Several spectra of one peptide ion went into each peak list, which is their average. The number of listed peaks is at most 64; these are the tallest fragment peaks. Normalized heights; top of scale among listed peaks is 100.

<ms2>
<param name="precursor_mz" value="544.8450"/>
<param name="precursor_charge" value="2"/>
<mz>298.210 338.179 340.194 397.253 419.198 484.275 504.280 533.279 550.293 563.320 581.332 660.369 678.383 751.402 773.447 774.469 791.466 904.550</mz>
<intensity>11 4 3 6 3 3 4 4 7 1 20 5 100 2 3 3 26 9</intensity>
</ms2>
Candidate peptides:
#1 ALILPPSHLK | 0.99
Matched intensity: 90%
Matched peaks: y6 = 678.383; y7 = 791.466; y5 = 581.332; b3 = 298.210; y8 = 904.550; y3 = 397.253; y6-H2O = 660.369; int SHL = 338.179; y7-H2O = 773.447; int PPSH = 419.198; y4 = 484.275; y5-H2O = 563.320

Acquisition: Taxon: Zea mays. The fragmentation method was CID.